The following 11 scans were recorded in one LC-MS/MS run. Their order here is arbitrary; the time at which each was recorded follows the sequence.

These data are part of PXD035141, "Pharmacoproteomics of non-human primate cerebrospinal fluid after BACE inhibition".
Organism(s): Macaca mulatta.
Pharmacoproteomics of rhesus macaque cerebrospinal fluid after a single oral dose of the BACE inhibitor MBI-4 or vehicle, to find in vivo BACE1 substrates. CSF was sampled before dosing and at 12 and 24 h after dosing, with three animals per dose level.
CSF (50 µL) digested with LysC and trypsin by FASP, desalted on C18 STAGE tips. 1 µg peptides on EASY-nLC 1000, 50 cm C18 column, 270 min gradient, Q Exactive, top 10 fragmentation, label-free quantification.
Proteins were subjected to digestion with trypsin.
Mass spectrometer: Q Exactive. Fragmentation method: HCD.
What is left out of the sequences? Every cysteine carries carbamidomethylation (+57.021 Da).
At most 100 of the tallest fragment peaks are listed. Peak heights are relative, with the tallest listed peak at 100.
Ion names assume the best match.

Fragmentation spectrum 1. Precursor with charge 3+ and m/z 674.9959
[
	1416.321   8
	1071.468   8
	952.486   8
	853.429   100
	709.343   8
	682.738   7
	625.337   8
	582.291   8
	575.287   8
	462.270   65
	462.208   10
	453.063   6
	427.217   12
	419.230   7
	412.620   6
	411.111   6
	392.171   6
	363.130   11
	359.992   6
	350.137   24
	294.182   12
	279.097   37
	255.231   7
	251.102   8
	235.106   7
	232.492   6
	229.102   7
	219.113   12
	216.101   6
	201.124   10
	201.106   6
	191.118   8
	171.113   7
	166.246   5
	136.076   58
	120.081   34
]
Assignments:
ion	m/z
y2 +FK	294.182
y4 +PA	462.270
y5 +Y	625.337
y7 +PM	853.429
y7²⁺	427.217
y8 +V	952.486
b2 +YD	279.097
b3 +A	350.137
b6 +FLV	709.343
b9 +TNM(+15.99)	1071.468
a2	251.102
internal AF-CO	191.118
internal PM-CO	201.106
internal VT	201.124
internal AF	219.113
internal PM	229.102
internal TNM(+15.99)	363.130
immonium F	120.081
immonium Y	136.076
Best candidate: YDAFLVTNM(+15.99)VPMYPAFK, 0.99
Elution time: 181.5 minutes

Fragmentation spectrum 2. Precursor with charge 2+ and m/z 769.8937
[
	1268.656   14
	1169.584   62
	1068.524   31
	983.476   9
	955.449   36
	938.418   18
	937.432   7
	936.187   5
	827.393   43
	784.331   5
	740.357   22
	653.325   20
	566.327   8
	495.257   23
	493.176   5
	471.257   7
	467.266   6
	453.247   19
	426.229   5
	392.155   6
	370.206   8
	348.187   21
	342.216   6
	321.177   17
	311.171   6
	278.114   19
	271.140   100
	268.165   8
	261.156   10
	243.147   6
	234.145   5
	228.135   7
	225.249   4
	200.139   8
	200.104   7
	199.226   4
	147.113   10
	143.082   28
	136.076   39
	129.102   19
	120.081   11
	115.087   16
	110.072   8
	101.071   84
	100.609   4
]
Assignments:
ion	m/z
y1 +K	147.113
y2 +N	261.156
y3 +S	348.187
y4 +F	495.257
y6 +GT	653.325
y7 +S	740.357
y8 +S	827.393
y9 +Q	955.449
y10 +I	1068.524
y11 +T	1169.584
y12 +V	1268.656
b2 +AA	143.082
b3 +Q	271.140
b4 +V	370.206
b5 +T	471.257
y1-H2O	129.102
y9-H2O	937.432
y9-NH3	938.418
b5-H2O	453.247
b6-H2O	566.327
a2	115.087
a3	243.147
a4	342.216
internal AQ	200.104
internal QV-CO	200.139
internal QV	228.135
immonium Q	101.071
immonium F	120.081
Best candidate: AAQVTIQSSGTFSNK, 0.99
Elution time: 64.7 minutes

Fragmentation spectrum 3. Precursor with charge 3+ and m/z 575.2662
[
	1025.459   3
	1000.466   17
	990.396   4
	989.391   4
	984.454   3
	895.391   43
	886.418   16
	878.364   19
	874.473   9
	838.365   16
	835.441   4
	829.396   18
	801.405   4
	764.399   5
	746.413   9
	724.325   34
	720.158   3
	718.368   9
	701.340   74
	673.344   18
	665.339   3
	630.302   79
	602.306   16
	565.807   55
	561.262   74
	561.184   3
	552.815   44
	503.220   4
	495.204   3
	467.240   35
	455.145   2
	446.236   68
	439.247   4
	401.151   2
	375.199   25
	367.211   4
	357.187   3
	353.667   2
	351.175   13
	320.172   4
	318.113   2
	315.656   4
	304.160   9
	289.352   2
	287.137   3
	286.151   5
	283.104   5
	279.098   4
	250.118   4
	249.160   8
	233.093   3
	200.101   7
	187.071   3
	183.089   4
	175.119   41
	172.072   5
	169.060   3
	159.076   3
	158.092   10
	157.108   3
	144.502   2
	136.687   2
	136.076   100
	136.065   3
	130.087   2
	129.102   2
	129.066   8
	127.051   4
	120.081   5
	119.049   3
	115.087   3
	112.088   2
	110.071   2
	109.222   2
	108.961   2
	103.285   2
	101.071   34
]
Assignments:
ion	m/z
y1 +R	175.119
y2 +E	304.160
y3 +A	375.199
y4 +A	446.236
y5 +D	561.262
y6 +Y	724.325
y7 +N	838.365
y8 +G	895.391
b2 +RY	320.172
b3 +F	467.240
b4 +Y	630.302
b4²⁺	315.656
b5 +A	701.340
b5²⁺	351.175
b6 +Q	829.396
b7 +G	886.418
b8 +N	1000.466
y1-H2O	157.108
y1-NH3	158.092
y2-H2O	286.151
y2-NH3	287.137
y3-H2O	357.187
y8-NH3	878.364
y9-H2O²⁺	503.220
a3	439.247
a4	602.306
a5	673.344
a6	801.405
internal DA-CO	159.076
internal GN	172.072
internal DA	187.071
internal AQ	200.101
internal YD	279.098
immonium Q	101.071
immonium R-NH3	112.088
immonium F	120.081
immonium Y	136.076
Best candidate: RYFYAQGNYDAAER, 0.99
Elution time: 59.9 minutes

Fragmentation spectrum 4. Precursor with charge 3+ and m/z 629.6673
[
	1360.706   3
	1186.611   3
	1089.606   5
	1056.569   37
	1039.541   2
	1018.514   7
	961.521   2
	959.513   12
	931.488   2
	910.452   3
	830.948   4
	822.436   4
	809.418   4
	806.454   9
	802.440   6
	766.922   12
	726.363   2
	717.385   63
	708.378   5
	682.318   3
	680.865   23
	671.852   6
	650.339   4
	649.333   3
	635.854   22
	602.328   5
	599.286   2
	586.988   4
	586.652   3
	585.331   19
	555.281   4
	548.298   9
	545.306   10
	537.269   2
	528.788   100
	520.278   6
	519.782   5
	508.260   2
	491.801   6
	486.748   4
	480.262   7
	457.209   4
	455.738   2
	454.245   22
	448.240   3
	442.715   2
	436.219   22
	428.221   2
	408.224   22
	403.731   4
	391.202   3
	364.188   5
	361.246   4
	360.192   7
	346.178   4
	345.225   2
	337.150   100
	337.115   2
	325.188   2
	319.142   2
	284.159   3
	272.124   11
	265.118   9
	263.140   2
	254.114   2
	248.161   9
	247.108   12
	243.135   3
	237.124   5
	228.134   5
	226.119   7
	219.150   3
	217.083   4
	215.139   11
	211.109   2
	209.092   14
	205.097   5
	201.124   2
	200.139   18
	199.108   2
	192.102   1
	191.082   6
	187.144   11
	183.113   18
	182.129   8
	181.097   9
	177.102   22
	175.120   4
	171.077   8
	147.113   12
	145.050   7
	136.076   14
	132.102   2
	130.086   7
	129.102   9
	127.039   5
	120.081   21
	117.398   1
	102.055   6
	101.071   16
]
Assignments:
ion	m/z
y1 +K	147.113
y2 +T	248.161
y3 +L	361.246
y8	959.513
y8²⁺	480.262
y9 +P	1056.569
y9²⁺	528.788
y10²⁺ +L	585.331
y11²⁺ +T	635.854
y12²⁺ +Y	717.385
y13²⁺ +V	766.922
y14²⁺ +Q	830.948
y15³⁺ +P	586.652
y1-H2O	129.102
y1-NH3	130.086
y9-NH3	1039.541
y9-H2O²⁺	519.782
y9-NH3²⁺	520.278
y12-H2O²⁺	708.378
y14-NH3²⁺	822.436
b2-H2O	209.092
b3-H2O	337.150
b4-H2O	436.219
b5-H2O	599.286
a1	102.055
a2	199.108
internal TL-CO	187.144
internal QV-CO	200.139
internal TL	215.139
internal PQ	226.119
internal QV	228.134
internal YT-CO	237.124
internal EL	243.135
internal YT-H2O	247.108
internal VY	263.140
internal YT	265.118
internal PQV	325.188
internal VYT-H2O	346.178
internal VYT	364.188
immonium Q	101.071
immonium Y	136.076
y15³⁺ M+1	586.988
Best candidate: EPQVYTLPPSREELTK, 0.99
Elution time: 89.5 minutes

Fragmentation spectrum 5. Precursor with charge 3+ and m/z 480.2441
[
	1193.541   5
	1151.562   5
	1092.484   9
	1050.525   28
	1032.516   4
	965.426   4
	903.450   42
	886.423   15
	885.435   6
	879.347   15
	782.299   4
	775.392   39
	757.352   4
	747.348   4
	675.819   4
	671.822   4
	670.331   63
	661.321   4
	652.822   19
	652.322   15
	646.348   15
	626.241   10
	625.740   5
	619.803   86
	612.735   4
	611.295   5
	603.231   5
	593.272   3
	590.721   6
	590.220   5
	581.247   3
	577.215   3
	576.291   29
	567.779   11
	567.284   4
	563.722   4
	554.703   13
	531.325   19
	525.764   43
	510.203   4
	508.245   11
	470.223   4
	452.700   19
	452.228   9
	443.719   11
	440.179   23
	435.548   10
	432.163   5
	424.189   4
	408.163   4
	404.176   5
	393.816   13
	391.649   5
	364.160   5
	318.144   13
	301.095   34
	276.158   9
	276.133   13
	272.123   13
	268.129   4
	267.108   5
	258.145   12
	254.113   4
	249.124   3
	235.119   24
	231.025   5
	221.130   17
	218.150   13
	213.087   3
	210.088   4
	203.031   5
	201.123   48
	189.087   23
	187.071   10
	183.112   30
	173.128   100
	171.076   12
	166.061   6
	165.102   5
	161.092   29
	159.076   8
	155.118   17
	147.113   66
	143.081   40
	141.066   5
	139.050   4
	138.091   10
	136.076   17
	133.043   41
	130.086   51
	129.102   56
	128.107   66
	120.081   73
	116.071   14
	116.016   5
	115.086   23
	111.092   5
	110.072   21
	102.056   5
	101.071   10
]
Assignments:
ion	m/z
y1 +K	147.113
y2 +E	276.158
y4 +RV	531.325
y5 +D	646.348
y6 +E	775.392
y7 +Q	903.450
y7²⁺	452.228
y8 +F	1050.525
y8²⁺	525.764
y9 +T	1151.562
y9²⁺	576.291
y10²⁺ +S	619.803
y11²⁺ +T	670.331
b2 +VT	201.123
y1-H2O	129.102
y1-NH3	130.086
y2-H2O	258.145
y7-H2O	885.435
y7-NH3	886.423
y7-NH3²⁺	443.719
y8-H2O	1032.516
y9-H2O²⁺	567.284
y9-NH3²⁺	567.779
y10-NH3²⁺	611.295
y11-H2O²⁺	661.321
b2-H2O	183.112
a2	173.128
internal TS-CO	161.092
internal TS-H2O	171.076
internal TS	189.087
internal TF-CO	221.130
internal TF	249.124
internal FQ	276.133
immonium Q	101.071
immonium E	102.056
immonium F	120.081
Best candidate: VTSTFQEDRVEK, 0.99
Elution time: 31.2 minutes

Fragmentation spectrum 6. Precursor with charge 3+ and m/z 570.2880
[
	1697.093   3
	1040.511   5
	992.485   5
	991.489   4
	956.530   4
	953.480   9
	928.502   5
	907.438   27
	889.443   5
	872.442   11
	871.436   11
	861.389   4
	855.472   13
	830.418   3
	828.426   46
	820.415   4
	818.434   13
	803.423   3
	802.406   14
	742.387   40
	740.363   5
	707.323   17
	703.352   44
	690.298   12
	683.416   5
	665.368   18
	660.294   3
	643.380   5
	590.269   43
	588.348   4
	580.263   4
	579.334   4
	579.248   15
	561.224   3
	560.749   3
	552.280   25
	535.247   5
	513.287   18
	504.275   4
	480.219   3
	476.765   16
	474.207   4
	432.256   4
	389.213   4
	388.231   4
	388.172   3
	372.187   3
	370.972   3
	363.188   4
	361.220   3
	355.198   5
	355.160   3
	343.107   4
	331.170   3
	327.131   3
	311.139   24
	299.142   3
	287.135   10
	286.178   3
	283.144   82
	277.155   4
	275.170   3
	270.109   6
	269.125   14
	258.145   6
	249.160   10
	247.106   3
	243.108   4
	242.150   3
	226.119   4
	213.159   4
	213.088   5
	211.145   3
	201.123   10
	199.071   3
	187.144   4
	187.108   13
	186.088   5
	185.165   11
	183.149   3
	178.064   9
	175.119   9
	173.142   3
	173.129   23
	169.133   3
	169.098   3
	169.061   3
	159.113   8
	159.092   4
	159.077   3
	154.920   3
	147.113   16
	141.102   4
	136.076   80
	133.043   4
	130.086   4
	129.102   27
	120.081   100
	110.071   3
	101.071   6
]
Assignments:
ion	m/z
y1 +K	147.113
y3 +SE	363.188
y6 +QSE	707.323
y7 +I	820.415
y8 +S	907.438
b5	590.269
b6 +L	703.352
b8 +VS	889.443
y1-H2O	129.102
y1-NH3	130.086
y2-H2O	258.145
y6-NH3	690.298
b8-H2O	871.436
immonium Q	101.071
immonium F	120.081
b8-H2O M+1	872.442
Best candidate: RNFGDLVSIQSESEK, 0.99
Elution time: 85.8 minutes

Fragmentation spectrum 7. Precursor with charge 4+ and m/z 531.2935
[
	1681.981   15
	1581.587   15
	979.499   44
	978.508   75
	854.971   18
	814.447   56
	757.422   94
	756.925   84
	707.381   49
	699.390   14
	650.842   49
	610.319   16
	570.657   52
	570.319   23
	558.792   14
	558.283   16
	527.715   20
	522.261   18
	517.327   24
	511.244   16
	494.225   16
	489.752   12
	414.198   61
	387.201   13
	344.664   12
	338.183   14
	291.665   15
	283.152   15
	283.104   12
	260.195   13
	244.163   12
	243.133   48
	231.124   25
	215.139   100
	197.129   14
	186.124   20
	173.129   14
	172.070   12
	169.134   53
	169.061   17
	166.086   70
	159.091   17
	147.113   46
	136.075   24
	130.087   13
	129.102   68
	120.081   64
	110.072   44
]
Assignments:
ion	m/z
y1 +K	147.113
y2 +L	260.195
y8	978.508
y8²⁺	489.752
y9²⁺ +H	558.283
y11²⁺ +GK	650.842
y12²⁺ +L	707.381
y13²⁺ +V	756.925
y15²⁺ +PV	854.971
y15³⁺	570.319
b2 +LE	243.133
b4 +GN	414.198
b5 +P	511.244
b6 +V	610.319
y1-H2O	129.102
y1-NH3	130.087
b5-NH3	494.225
b18-H2O²⁺	979.499
a2	215.139
internal PV-CO	169.134
internal GN	172.070
internal GK	186.124
internal PV	197.129
internal ICL	387.201
immonium H	110.072
immonium F	120.081
y13²⁺ M+1	757.422
Best candidate: LEGNPVVLGKHPNSFICLK, 0.99
Elution time: 101.2 minutes

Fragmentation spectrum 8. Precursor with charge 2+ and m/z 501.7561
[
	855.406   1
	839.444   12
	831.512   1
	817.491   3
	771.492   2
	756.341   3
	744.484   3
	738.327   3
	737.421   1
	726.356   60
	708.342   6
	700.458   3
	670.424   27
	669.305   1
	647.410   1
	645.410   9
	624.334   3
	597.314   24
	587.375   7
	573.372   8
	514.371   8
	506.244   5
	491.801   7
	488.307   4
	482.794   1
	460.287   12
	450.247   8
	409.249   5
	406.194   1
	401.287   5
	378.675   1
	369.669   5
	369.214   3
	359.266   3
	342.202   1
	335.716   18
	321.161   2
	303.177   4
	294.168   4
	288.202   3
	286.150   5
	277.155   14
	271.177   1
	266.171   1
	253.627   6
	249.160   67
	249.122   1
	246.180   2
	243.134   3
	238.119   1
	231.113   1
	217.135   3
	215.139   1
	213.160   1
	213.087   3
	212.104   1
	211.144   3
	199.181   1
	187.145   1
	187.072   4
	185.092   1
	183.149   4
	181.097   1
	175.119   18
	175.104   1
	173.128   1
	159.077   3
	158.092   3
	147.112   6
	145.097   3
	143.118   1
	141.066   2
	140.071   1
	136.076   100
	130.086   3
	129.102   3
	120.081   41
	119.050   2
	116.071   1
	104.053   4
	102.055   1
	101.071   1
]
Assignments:
ion	m/z
y1 +R	175.119
y2 +Q	303.177
y3 +F	450.247
y4 +F	597.314
y5 +E	726.356
y6 +L	839.444
b2 +YL	277.155
b3 +E	406.194
y1-NH3	158.092
y2-NH3	286.150
y5-H2O	708.342
a2	249.160
internal LE-CO	215.139
internal LE	243.134
immonium Q	101.071
immonium E	102.055
immonium F	120.081
immonium Y	136.076
Best candidate: YLEFFQR, 0.99
Probable second peptide in the scan: RHPDYSVMLLLR [z=3] - y2 288.202, b2 294.168, y3 401.287, b4 506.244, y4 514.371, y5 645.410, b5 669.305, y6 744.484, b6 756.341, y7 831.512, b7 855.406
Elution time: 112.0 minutes

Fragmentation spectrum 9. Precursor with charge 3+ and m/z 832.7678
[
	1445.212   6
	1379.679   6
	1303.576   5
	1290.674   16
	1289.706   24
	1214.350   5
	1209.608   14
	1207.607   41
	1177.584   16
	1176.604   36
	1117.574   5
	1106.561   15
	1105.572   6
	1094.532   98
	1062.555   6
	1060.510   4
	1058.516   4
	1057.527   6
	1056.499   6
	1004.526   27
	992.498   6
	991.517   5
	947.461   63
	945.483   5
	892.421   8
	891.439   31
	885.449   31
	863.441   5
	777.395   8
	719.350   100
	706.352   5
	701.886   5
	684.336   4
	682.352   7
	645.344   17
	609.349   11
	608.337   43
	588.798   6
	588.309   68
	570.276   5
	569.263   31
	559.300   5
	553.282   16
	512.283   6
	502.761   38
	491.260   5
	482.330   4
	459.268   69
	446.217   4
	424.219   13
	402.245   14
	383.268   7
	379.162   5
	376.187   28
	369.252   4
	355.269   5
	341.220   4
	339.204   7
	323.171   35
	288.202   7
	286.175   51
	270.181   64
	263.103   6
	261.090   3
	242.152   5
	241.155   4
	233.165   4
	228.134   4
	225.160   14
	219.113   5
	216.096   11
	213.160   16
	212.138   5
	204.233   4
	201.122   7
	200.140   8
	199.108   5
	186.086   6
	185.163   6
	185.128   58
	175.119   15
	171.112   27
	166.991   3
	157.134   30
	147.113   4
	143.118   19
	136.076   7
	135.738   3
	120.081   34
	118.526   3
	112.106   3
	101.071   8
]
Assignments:
ion	m/z
y1 +R	175.119
y2 +L	288.202
y3 +N	402.245
y4 +G	459.268
y5 +E	588.309
y6 +M	719.350
y8 +DI	947.461
y9 +F	1094.532
y10 +I	1207.607
y19²⁺	1057.527
b2 +AI	185.128
b3 +T	286.175
b6 +PPQ	608.337
b10	991.517
b11 +A	1062.555
b12 +N	1176.604
a2	157.134
internal AN	186.086
internal TP	199.108
internal NI-CO	200.140
internal SQ	216.096
internal NI	228.134
internal ME	261.090
internal FD	263.103
internal PPQ	323.171
internal NII	341.220
internal IFD	376.187
internal TPPQ	424.219
internal PPQPA	491.260
internal PASQAN	569.263
immonium Q	101.071
immonium F	120.081
Best candidate: AITPPQPASQANIIFDIMEGNLR, 0.99
Probable second peptide in the scan: GLVLVAFSQYLQQCPFEEHVK [z=3] - y1 147.113, b2 171.112, b3 270.181, b5 482.330, y4 512.283, y7 885.449
Elution time: 206.5 minutes

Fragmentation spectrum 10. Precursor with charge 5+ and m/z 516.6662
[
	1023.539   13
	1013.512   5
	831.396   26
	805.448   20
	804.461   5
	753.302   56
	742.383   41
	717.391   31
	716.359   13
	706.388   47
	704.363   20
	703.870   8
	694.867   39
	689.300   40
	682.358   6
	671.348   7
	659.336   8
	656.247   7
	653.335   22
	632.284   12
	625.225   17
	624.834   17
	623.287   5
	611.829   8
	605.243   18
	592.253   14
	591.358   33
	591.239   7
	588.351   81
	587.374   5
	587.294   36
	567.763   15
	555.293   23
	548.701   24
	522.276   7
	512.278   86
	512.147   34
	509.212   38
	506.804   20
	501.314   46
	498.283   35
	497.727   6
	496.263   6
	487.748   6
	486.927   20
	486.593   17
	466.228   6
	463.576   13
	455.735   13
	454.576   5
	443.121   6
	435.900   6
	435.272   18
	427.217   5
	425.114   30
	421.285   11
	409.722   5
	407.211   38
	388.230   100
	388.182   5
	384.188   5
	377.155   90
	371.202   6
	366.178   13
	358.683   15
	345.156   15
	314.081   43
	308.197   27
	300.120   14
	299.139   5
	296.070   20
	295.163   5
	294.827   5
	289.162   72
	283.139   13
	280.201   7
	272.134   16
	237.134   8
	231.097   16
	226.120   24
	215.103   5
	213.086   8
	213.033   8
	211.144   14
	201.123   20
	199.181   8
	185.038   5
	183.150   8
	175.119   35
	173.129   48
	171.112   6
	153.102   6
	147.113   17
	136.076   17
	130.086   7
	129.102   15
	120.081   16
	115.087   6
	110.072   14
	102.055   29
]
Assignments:
ion	m/z
y1 +R	175.119
y4 +SCS	509.212
y5 +M(+15.99)	656.247
y6 +P	753.302
y6²⁺	377.155
y10²⁺	587.294
b2 +RD	272.134
b4 +HL	522.276
b5 +H	659.336
b6 +G	716.359
b6²⁺	358.683
b7²⁺ +P	407.211
b8²⁺ +P	455.735
b9 +L	1023.539
b9²⁺	512.278
b11²⁺ +PQ	624.834
b12²⁺ +G	653.335
b12³⁺	435.900
b13²⁺ +T	703.870
y5-CH4SO	592.253
y6-CH4SO	689.300
y6-CH4SO²⁺	345.156
y10-CH4SO²⁺	555.293
b13-H2O²⁺	694.867
internal PQG	283.139
internal PPL	308.197
internal DHL	366.178
internal PQGT	384.188
immonium H	110.072
Best candidate: RDHLHGPPLPQGTPPLLPM(+15.99)SCSR, 0.99
Elution time: 90.7 minutes

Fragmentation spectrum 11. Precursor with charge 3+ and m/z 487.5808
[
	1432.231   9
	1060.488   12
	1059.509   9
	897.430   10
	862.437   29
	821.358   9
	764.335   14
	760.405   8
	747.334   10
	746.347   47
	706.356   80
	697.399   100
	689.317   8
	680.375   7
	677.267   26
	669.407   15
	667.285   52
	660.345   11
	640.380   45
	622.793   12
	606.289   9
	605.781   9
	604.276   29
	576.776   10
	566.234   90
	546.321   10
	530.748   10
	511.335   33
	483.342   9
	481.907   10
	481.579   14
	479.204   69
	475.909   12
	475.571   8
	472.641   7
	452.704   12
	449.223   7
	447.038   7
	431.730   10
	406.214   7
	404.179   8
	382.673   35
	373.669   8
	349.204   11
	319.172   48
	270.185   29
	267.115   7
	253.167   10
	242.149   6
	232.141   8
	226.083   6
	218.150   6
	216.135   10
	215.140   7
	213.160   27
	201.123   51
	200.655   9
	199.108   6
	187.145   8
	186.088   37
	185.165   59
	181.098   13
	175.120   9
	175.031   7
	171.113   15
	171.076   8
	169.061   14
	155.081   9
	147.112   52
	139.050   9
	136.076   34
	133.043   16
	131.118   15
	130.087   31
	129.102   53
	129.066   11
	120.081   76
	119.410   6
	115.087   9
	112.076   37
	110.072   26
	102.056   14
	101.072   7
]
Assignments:
ion	m/z
y1 +R	175.120
y2 +G	232.141
y3 +S	319.172
y4 +C	479.204
y5 +S	566.234
y6 +T	667.285
y7 +P	764.335
y7²⁺	382.673
y8 +G	821.358
b4	511.335
b5 +E	640.380
b6 +G	697.399
b6²⁺	349.204
y7-H2O²⁺	373.669
b2-NH3	253.167
b6-NH3	680.375
b11-H2O²⁺	606.289
a4	483.342
a6	669.407
prec-H2O³⁺	481.579
prec-NH3³⁺	481.907
immonium Q	101.072
immonium E	102.056
immonium C(cam)	133.043
Best candidate: IRLQEGPTSCSGR, 0.99
Elution time: 31.5 minutes